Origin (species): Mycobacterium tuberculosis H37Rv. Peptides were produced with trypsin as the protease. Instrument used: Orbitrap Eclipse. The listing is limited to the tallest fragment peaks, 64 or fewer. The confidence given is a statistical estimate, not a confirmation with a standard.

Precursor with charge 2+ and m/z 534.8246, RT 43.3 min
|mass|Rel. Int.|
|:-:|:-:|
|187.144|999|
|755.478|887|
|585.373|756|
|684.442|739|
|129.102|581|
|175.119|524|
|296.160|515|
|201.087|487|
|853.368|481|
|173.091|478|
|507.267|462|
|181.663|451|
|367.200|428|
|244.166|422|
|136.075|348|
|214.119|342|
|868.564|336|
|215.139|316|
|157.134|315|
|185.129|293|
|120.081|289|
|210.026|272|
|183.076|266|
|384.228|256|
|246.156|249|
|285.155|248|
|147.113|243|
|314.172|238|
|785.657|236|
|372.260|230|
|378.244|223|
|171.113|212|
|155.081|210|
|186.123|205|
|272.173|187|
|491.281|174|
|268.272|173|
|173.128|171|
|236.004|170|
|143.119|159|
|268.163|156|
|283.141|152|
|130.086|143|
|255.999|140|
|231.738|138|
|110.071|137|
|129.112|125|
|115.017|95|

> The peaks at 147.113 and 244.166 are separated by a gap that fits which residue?
The gap amounts to 97.053; the matching residue is proline (P) at residue mass 97.053.

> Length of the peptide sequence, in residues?
Residues: 10.

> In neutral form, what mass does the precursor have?
Neutral mass = 2 × (m/z − 1.00728) = 1067.635 Da.

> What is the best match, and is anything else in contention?
EALAVNVKPK
Confidence: very high

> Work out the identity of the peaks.
y1 = 147.113 | y2 = 244.166 | y3 = 372.260 | y5 = 585.373 | y6 = 684.442 | y7 = 755.478 | y7^2 = 378.244 | y8 = 868.564 | b2 = 201.087 | b3 = 314.172 | y1-H2O = 129.102 | y1-NH3 = 130.086 | b2-H2O = 183.076 | b3-H2O = 296.160 | b4-H2O = 367.200 | a2 = 173.091 | internal-AV-CO = 143.119 | internal-AL-CO = 157.134 | internal-AV = 171.113 | internal-AL = 185.129 | internal-VN-CO = 186.123 | internal-VN = 214.119 | internal-AVN = 285.155 | internal-AVNV = 384.228

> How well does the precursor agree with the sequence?
Compared with the calculated m/z (534.8242), the error amounts to +0.7 ppm.

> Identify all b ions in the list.
b2 and b3.

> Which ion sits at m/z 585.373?
The annotation at m/z 585.373 is y5, which stands for the last 5 residues (NVKPK), charge 1+.